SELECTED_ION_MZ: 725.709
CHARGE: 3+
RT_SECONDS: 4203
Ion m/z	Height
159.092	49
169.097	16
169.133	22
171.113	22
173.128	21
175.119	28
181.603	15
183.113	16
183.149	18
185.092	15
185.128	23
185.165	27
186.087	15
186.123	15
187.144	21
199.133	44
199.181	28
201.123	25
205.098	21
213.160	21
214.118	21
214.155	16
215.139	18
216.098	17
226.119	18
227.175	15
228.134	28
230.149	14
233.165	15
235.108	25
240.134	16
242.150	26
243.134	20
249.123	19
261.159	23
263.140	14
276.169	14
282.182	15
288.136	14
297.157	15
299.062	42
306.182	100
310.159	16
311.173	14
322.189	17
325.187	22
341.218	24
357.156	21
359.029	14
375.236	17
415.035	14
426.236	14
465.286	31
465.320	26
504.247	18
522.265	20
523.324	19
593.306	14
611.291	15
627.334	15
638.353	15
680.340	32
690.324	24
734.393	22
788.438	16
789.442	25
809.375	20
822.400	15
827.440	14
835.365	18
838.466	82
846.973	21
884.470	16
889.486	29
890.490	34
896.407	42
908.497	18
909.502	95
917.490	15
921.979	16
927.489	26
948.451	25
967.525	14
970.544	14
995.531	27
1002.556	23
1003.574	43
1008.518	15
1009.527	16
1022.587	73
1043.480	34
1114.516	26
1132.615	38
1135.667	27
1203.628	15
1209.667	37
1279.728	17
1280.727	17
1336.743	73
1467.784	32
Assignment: (cam)-LYSTWMGGSILASLDTFKK
Conf.: fairly high, 85%
Molecular formula: C100H155N23O29S
Calculated monoisotopic mass: 2174.1082 Da
Intensity explained: 30%
Bond coverage: 11 of 18
Protein match: Actin-related protein 1 (Arp1, P45889)
Protein's organism: Drosophila melanogaster
Ions assigned:
159.092	imm. W
171.113	b1+
306.182	a2+
504.247	b4-H2O+
523.324	y4+
638.353	y5+
690.324	b5-H2O+
734.393	y14++
827.440	y15++
838.466	y7+
896.407	b7+
909.502	y8+
1022.587	y9+
1135.667	y10+
1279.728	y12+
1280.727	y12+ isotope
1336.743	y13+
1467.784	y14+

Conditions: Organism: Drosophila melanogaster. Experimental condition: material: ovary; genotype: transgenic Zucchini-TurboID; treatment: bait: Zucchini-TurboID; extract: streptavidin-enriched biotinylated peptides. Digestion protease: trypsin. Acquisition details: instrument Orbitrap Eclipse, fragmentation HCD.